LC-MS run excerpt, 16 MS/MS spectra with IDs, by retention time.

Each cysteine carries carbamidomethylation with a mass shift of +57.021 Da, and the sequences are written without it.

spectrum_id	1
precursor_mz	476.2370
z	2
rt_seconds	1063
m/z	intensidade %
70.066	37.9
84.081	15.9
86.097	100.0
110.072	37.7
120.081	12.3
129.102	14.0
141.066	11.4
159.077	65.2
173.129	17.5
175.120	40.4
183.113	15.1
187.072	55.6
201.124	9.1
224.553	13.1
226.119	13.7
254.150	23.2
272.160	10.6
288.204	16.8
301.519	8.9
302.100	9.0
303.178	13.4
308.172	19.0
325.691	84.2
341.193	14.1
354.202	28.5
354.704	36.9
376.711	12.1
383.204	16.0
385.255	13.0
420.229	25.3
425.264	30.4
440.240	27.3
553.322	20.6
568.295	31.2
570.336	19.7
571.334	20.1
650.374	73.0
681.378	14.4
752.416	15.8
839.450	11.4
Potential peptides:
1) DADPQHLR [very strong, 99%]
Modified residues: none
Monoisotopic mass: 950.4570 Da
Precursor error: +2.6 ppm
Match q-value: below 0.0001
Protein match: Phosphoenolpyruvate carboxylase (ppc, A0ABY6I6E5)
Position in protein: 113-120
Species: Streptomyces peucetius
Measured neutral mass: 950.459 Da
Ions assigned: 70.066 [P immonium], 86.097 [L/I immonium], 110.072 [H immonium], 159.077 [a2], 175.120 [y1], 187.072 [b2], 226.119 [int PQ], 288.204 [y2], 302.100 [b3], 325.691 [y5^2+], 383.204 [y6^2+], 425.264 [y3], 553.322 [y4], 650.374 [y5]
Likely also present: SLAAGIHGAR, 2+, precursor 476.77. Ions: 201.124 [b2], 272.160 [b3], 303.178 [y3], 440.240 [y4], 681.378 [y7], 752.416 [y8]

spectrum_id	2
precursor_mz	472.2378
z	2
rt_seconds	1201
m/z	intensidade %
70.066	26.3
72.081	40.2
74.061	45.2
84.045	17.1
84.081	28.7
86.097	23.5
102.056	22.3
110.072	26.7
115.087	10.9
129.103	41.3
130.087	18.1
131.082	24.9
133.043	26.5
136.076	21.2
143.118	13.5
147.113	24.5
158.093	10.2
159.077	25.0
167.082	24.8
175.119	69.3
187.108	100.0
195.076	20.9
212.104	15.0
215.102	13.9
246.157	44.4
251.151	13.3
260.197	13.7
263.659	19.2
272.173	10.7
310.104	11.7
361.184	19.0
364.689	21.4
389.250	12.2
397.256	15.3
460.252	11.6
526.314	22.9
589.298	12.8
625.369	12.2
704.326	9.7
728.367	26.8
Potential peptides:
1) TGCEVHLK [very strong, 99%]
Modified residues: only the fixed ones
Monoisotopic mass: 942.4593 Da
Precursor error: +1.8 ppm
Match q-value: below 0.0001
Measured neutral mass: 942.461 Da
Ions assigned: 72.081 [V immonium], 74.061 [a1], 84.045 [E-H2O immonium], 84.081 [K-NH3 immonium], 86.097 [L/I immonium], 102.056 [E immonium], 110.072 [H immonium], 129.103 [y1-H2O], 130.087 [y1-NH3], 131.082 [a2], 133.043 [C(cam) immonium], 147.113 [y1], 159.077 [b2], 260.197 [y2], 397.256 [y3], 625.369 [y5]

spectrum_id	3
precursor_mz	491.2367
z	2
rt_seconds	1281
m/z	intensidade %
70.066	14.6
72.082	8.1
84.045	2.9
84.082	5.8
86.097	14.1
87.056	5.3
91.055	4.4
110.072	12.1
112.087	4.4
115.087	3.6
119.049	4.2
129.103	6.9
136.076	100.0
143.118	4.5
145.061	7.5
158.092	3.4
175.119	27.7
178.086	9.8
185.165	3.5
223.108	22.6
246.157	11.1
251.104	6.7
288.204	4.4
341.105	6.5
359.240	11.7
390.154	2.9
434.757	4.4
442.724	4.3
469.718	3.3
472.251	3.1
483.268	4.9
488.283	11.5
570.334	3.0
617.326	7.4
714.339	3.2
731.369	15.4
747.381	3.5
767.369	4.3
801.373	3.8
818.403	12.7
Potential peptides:
1) YSNEEALR [very strong, 99%]
Modified residues: none
Monoisotopic mass: 980.4563 Da
Precursor error: +2.6 ppm
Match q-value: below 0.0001
Protein match: SpoIIE family protein phosphatase (OGH68_27190, A0ABY6ICR1)
Position in protein: 422-429
Species: Streptomyces peucetius
Measured neutral mass: 980.459 Da
Ions assigned: 84.045 [E-H2O immonium], 86.097 [L/I immonium], 87.056 [N immonium], 112.087 [R-NH3 immonium], 136.076 [Y immonium], 158.092 [y1-NH3], 175.119 [y1], 223.108 [a2], 251.104 [b2], 288.204 [y2], 359.240 [y3], 488.283 [y4], 617.326 [y5], 714.339 [y6-NH3], 731.369 [y6], 801.373 [y7-NH3], 818.403 [y7]

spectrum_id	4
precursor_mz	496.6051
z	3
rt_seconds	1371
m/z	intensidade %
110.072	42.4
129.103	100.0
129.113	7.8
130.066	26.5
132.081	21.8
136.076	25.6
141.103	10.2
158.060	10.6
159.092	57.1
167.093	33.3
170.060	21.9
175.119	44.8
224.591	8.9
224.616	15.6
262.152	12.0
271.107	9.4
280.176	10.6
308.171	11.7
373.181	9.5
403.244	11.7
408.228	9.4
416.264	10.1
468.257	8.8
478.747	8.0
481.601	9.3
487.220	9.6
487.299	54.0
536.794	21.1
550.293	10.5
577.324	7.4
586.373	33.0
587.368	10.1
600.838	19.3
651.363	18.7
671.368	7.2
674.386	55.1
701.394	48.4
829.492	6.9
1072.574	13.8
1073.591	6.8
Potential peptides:
1) WTKGGEKDVAQIR [very strong, 99%]
Modified residues: none
Monoisotopic mass: 1486.7892 Da
Precursor error: +2.8 ppm
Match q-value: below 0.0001
Protein match: Large ribosomal subunit protein bL9 (rplI, A0ABY6IBA9)
Position in protein: 39-51
Species: Streptomyces peucetius
Measured neutral mass: 1486.793 Da
Ions assigned: 129.113 [R immonium], 159.092 [W immonium], 175.119 [y1], 416.264 [y3], 487.299 [y4], 536.794 [y10^2+], 586.373 [y5], 600.838 [y11^2+], 651.363 [y12^2+], 701.394 [y6], 829.492 [y7], 1072.574 [y10]

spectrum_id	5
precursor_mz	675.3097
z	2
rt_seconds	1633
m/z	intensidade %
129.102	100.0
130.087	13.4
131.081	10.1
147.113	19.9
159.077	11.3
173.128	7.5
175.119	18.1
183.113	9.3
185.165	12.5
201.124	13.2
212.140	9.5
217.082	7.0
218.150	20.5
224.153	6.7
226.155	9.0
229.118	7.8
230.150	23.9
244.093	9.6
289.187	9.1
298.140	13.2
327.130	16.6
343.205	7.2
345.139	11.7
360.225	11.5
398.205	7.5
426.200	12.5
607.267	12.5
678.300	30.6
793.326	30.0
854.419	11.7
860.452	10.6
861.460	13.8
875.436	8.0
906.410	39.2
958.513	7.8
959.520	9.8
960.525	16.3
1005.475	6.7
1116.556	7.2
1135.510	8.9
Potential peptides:
1) AGDTVLDAGCGTGR [very strong, 99%]
Modified residues: only the fixed ones
Monoisotopic mass: 1348.6041 Da
Precursor error: +0.5 ppm
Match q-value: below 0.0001
Measured neutral mass: 1348.605 Da
Ions assigned: 175.119 [y1], 244.093 [b3], 327.130 [b4-H2O], 345.139 [b4], 426.200 [b5-H2O], 607.267 [y6], 678.300 [y7], 793.326 [y8], 906.410 [y9], 1005.475 [y10]

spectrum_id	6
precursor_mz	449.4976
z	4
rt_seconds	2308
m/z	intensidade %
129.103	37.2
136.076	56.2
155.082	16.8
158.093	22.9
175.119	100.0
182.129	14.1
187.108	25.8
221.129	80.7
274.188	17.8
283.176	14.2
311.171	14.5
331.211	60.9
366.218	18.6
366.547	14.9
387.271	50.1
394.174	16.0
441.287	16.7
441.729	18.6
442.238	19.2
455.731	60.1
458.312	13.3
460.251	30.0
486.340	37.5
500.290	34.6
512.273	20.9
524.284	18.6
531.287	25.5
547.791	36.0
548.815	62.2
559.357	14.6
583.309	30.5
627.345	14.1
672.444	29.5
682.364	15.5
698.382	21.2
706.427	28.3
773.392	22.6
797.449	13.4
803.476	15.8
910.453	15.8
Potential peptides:
1) AGRPYVEHIAAVAEGVR [very strong, 99%]
Modified residues: none
Monoisotopic mass: 1793.9537 Da
Precursor error: +4.2 ppm
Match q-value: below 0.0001
Measured neutral mass: 1793.961 Da
Ions assigned: 136.076 [Y immonium], 158.093 [y1-NH3], 175.119 [y1], 274.188 [y2], 331.211 [y3], 442.238 [y4-H2O], 455.731 [b8^2+], 460.251 [y4], 512.273 [b9^2+], 531.287 [y5], 547.791 [b10^2+], 583.309 [b11^2+], 773.392 [b7], 910.453 [b8]

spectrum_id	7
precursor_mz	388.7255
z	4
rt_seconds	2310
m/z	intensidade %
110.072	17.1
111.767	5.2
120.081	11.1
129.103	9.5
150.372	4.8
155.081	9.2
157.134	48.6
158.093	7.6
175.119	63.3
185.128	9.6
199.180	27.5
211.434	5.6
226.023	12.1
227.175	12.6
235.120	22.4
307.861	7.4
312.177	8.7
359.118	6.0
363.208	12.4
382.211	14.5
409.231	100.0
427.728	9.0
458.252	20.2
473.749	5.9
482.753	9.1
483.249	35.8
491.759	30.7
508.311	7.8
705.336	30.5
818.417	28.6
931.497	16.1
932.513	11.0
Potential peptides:
1) LLADHPGLNIVPHR [strong, 90%]
Modified residues: none
Monoisotopic mass: 1550.8681 Da
Precursor error: +3.1 ppm
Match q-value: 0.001
Measured neutral mass: 1550.873 Da
Ions assigned: 110.072 [H immonium], 155.081 [int PG], 157.134 [int LA-CO], 158.093 [y1-NH3], 175.119 [y1], 185.128 [int LA], 199.180 [a2], 227.175 [b2], 235.120 [int HP], 312.177 [y2], 382.211 [int PGLN], 409.231 [y3], 931.497 [b9]

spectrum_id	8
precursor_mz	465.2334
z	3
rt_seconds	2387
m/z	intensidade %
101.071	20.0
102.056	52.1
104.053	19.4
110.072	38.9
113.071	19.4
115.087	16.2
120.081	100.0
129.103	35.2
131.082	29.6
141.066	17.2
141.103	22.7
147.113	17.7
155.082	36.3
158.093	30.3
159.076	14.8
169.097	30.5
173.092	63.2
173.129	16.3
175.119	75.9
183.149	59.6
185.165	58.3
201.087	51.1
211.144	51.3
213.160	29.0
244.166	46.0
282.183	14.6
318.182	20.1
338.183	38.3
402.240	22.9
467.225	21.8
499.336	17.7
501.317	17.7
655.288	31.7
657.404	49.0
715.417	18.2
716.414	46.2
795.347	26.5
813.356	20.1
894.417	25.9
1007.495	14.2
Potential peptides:
1) AEAPLVGTGMEYR [very strong, 99%]
Modified residues: none
Monoisotopic mass: 1392.6708 Da
Precursor error: +5.5 ppm
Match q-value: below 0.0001
Protein match: DNA-directed RNA polymerase subunit beta (rpoB, A0ABY6IC83)
Position in protein: 607-619
Species: Streptomyces peucetius
Measured neutral mass: 1392.678 Da
Ions assigned: 102.056 [E immonium], 104.053 [M immonium], 158.093 [y1-NH3], 173.092 [a2], 175.119 [y1], 201.087 [b2], 282.183 [int APL], 338.183 [y2], 467.225 [y3], 655.288 [y5], 795.347 [y7-H2O], 813.356 [y7], 894.417 [y8-H2O], 1007.495 [y9-H2O]

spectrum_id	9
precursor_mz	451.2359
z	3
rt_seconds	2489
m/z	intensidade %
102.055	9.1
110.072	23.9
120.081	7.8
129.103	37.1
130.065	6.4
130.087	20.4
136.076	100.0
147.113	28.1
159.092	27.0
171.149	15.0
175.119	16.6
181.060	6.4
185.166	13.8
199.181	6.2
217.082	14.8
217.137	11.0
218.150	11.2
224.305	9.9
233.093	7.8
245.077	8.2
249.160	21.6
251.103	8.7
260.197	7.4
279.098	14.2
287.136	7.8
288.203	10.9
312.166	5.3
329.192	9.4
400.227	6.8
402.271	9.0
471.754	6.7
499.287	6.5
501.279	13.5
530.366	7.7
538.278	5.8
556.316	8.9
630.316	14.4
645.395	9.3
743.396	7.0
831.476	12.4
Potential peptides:
1) LYDEWDKLAAK [very strong, 99%]
Modified residues: none
Monoisotopic mass: 1350.6820 Da
Precursor error: +2.9 ppm
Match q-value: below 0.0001
Protein match: Lysine--tRNA ligase (lysS, A0ABY6I9K9)
Position in protein: 372-382
Species: Streptomyces peucetius
Measured neutral mass: 1350.686 Da
Ions assigned: 102.055 [E immonium], 129.103 [y1-H2O], 130.087 [y1-NH3], 136.076 [Y immonium], 147.113 [y1], 159.092 [W immonium], 217.082 [int DE-CO], 218.150 [y2], 245.077 [int DE], 249.160 [a2], 251.103 [int YD-CO], 279.098 [int YD], 402.271 [y4], 471.754 [y8-H2O^2+], 530.366 [y5], 538.278 [y9^2+], 645.395 [y6], 831.476 [y7]

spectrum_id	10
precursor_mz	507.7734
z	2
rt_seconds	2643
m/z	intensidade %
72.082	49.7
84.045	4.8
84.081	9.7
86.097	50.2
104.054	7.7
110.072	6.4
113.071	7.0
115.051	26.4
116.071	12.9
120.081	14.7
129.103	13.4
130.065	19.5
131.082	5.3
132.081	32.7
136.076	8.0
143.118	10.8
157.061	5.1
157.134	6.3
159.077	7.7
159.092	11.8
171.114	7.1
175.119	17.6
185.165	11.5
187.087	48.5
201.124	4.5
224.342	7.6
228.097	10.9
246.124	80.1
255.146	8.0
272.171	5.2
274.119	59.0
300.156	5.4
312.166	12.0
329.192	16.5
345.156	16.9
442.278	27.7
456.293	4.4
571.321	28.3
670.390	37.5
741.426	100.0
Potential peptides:
1) SWAVELGPR [very strong, 99%]
Modified residues: none
Monoisotopic mass: 1013.5294 Da
Precursor error: +2.8 ppm
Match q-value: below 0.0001
Protein match: Daunorubicin-doxorubicin polyketide synthase (dnrH, Q54810)
Position in protein: 165-173
Species: Streptomyces peucetius
Measured neutral mass: 1013.532 Da
Ions assigned: 72.082 [V immonium], 84.045 [E-H2O immonium], 86.097 [L/I immonium], 143.118 [int AV-CO], 159.092 [W immonium], 171.114 [int AV], 175.119 [y1], 246.124 [a2], 255.146 [y2-NH3], 272.171 [y2], 274.119 [b2], 300.156 [int AVE], 312.166 [y3-NH3], 329.192 [y3], 345.156 [b3], 442.278 [y4], 571.321 [y5], 670.390 [y6], 741.426 [y7]

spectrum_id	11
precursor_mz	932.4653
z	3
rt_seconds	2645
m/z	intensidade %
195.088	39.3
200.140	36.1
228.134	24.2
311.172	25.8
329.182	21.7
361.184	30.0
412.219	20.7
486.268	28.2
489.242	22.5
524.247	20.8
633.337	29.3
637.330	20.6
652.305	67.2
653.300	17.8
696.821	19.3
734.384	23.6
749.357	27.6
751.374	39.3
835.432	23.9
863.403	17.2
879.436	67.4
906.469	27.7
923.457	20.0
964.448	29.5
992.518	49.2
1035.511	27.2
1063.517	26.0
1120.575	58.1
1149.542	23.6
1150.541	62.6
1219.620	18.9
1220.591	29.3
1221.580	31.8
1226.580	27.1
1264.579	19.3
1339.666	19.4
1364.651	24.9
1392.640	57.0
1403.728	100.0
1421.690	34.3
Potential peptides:
1) RSEIFTTAEDNQPSVQIQVYQGER [very strong, 99%]
Modified residues: none
Monoisotopic mass: 2794.3522 Da
Precursor error: +7.8 ppm
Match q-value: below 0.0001
Protein match: Chaperone protein DnaK (dnaK, A0ABY6IGM5)
Position in protein: 398-421
Species: Streptomyces peucetius
Measured neutral mass: 2794.374 Da
Ions assigned: 200.140 [int VQ-CO], 228.134 [int VQ], 361.184 [y3], 412.219 [int QPSV], 486.268 [b4], 489.242 [y4], 633.337 [b5], 652.305 [y5], 696.821 [b12^2+], 734.384 [b6], 751.374 [y6], 835.432 [b7], 879.436 [y7], 906.469 [b8], 992.518 [y8], 1035.511 [b9], 1120.575 [y9], 1150.541 [b10], 1264.579 [b11], 1364.651 [a12], 1392.640 [b12], 1403.728 [y12]

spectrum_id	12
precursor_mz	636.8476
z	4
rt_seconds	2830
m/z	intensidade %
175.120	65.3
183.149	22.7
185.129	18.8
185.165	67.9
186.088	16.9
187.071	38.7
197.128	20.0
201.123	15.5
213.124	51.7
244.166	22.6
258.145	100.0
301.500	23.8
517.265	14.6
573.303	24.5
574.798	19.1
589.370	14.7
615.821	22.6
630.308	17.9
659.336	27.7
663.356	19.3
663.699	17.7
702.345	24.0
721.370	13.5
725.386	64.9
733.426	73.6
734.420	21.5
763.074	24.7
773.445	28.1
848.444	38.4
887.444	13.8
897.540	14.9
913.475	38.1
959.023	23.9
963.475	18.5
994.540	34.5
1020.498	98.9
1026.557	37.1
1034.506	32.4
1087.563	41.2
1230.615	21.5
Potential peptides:
1) SAVIGEAGSLRIELKGDDGSTTVLR [strong, 90%]
Modified residues: none
Monoisotopic mass: 2543.3555 Da
Precursor error: +2.3 ppm
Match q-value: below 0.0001
Protein match: Isocitrate dehydrogenase [NADP] (OGH68_02870, A0ABY6I0M4)
Position in protein: 187-211
Species: Streptomyces peucetius
Measured neutral mass: 2543.361 Da
Ions assigned: 175.120 [y1], 187.071 [int GE], 201.123 [int SL], 258.145 [b3], 574.798 [y11^2+], 589.370 [y5], 663.356 [y19^3+], 725.386 [y21^3+], 733.426 [y7], 763.074 [y22^3+], 848.444 [y8], 959.023 [y18^2+], 963.475 [y9], 994.540 [y19^2+], 1020.498 [y10], 1087.563 [y21^2+]

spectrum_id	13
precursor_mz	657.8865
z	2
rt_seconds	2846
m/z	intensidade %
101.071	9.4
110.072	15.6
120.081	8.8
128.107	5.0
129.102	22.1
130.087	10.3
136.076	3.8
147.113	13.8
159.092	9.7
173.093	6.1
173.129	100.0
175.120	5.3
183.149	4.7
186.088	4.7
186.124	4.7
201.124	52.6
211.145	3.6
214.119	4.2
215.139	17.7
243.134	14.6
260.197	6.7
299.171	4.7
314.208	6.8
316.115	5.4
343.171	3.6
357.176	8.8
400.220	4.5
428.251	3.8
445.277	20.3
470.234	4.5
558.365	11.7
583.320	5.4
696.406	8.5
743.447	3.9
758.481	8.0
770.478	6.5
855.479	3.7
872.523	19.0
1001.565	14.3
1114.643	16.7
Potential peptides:
1) TVLENVTLGQIK [very strong, 99%]
Modified residues: none
Monoisotopic mass: 1313.7555 Da
Precursor error: +2.3 ppm
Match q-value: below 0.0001
Protein match: Amino acid ABC transporter ATP-binding protein (OGH68_27330, A0ABY6IF47)
Position in protein: 111-122
Species: Streptomyces peucetius
Measured neutral mass: 1313.758 Da
Ions assigned: 101.071 [Q immonium], 129.102 [y1-H2O], 130.087 [y1-NH3], 147.113 [y1], 173.129 [a2], 186.088 [int GQ], 186.124 [int NV-CO], 201.124 [b2], 214.119 [int NV], 215.139 [int TL], 243.134 [int LE], 260.197 [y2], 299.171 [int LGQ], 314.208 [b3], 357.176 [int LEN], 400.220 [int TLGQ], 428.251 [y4-NH3], 445.277 [y4], 558.365 [y5], 758.481 [y7], 872.523 [y8], 1001.565 [y9], 1114.643 [y10]

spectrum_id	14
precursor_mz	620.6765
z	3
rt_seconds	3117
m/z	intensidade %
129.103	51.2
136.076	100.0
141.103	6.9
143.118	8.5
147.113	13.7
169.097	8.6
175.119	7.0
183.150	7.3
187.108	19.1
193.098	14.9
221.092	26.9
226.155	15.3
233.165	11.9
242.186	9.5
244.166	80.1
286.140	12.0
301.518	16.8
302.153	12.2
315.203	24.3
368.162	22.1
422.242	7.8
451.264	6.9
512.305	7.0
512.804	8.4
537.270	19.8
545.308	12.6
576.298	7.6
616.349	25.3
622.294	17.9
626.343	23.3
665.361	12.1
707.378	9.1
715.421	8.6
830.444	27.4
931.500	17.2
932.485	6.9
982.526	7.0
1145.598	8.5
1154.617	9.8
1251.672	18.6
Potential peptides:
1) YGFIKPPAGVDVAMVAPK [very strong, 99%]
Modified residues: none
Monoisotopic mass: 1859.0015 Da
Precursor error: +3.3 ppm
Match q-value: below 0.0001
Protein match: Ketol-acid reductoisomerase (NADP(+)) (ilvC, A0ABY6IF96)
Position in protein: 131-148
Species: Streptomyces peucetius
Measured neutral mass: 1859.008 Da
Ions assigned: 129.103 [y1-H2O], 136.076 [Y immonium], 141.103 [int PA-CO], 147.113 [y1], 169.097 [int PA], 193.098 [a2], 221.092 [b2], 226.155 [y2-H2O], 242.186 [int IK], 244.166 [y2], 286.140 [int DVA], 302.153 [int VAM], 315.203 [y3], 368.162 [b3], 422.242 [int PPAGV], 537.270 [int PPAGVD], 545.308 [y5], 616.349 [y6], 626.343 [y13^2+], 715.421 [y7], 830.444 [y8], 931.500 [b9], 1145.598 [b11], 1154.617 [y12], 1251.672 [y13]

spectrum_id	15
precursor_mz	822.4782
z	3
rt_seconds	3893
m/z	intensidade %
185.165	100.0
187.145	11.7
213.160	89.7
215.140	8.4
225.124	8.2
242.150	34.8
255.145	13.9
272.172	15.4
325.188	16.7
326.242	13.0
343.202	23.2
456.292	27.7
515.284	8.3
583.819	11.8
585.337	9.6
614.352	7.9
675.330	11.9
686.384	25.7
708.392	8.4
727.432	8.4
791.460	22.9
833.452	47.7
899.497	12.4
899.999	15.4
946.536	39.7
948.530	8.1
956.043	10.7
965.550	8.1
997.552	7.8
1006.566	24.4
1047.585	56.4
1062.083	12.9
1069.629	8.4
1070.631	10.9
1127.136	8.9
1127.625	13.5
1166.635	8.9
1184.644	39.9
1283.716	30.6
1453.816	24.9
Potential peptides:
1) LVLQTITDKGIVHTLFTEIAPR [very strong, 99%]
Modified residues: none
Monoisotopic mass: 2464.4053 Da
Precursor error: +3.0 ppm
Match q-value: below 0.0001
Protein match: Large ribosomal subunit protein bL17 (rplQ, A0ABY6IA28)
Position in protein: 65-86
Species: Streptomyces peucetius
Measured neutral mass: 2464.413 Da
Ions assigned: 185.165 [a2], 187.145 [int TI-CO], 213.160 [b2], 215.140 [int TI], 242.150 [int LQ], 255.145 [y2-NH3], 272.172 [y2], 326.242 [b3], 456.292 [y4], 583.819 [y10-H2O^2+], 585.337 [y5], 686.384 [y6], 791.460 [y14^2+], 833.452 [y7], 899.497 [y16^2+], 899.999 [y16^2+ 13C], 946.536 [y8], 956.043 [y17^2+], 997.552 [y18-H2O^2+], 1006.566 [y18^2+], 1047.585 [y9], 1062.083 [y19-NH3^2+], 1069.629 [b10], 1070.631 [b10 13C], 1127.136 [y20^2+], 1166.635 [y10-H2O], 1184.644 [y10], 1283.716 [y11], 1453.816 [y13]

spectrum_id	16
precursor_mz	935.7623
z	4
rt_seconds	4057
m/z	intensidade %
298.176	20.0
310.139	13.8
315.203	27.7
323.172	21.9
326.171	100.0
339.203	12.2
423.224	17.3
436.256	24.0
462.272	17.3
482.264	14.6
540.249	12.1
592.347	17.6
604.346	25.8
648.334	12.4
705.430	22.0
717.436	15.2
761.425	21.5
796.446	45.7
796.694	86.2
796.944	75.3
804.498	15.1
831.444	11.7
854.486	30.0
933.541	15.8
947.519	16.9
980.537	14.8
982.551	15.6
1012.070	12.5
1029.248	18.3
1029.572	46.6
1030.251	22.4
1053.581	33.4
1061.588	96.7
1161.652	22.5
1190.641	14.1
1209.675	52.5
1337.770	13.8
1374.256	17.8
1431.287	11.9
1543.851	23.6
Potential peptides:
1) TMPDLPPQIGVLVELDKADADLAKGVAQHIAAFAPK [strong, 90%]
Modified residues: none
Monoisotopic mass: 3739.0019 Da
Precursor error: +4.9 ppm
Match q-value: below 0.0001
Measured neutral mass: 3739.020 Da
Ions assigned: 298.176 [y3-NH3], 315.203 [y3], 323.172 [int PPQ], 326.171 [int PDL], 339.203 [int PQI], 423.224 [int PDLP], 436.256 [int LPPQ], 462.272 [y4], 540.249 [b5-H2O], 592.347 [int PPQIGV], 604.346 [y6], 648.334 [int PDLPPQ], 717.436 [y7], 854.486 [y8], 947.519 [y19^2+], 982.551 [y9], 1029.248 [y30^3+], 1053.581 [y10], 1061.588 [y31^3+], 1209.675 [y12], 1337.770 [y13], 1374.256 [y27^2+]

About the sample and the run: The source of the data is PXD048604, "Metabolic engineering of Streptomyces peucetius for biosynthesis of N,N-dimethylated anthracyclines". The sample was obtained from Streptomyces peucetius subsp. caesius. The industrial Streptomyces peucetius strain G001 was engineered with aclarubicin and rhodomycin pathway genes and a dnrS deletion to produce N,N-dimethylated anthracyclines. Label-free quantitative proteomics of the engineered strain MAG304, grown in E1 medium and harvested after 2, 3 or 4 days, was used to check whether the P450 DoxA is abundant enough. Protease for the digest: trypsin. For these measurements the instrument was Q Exactive HF and fragmentation was done by HCD.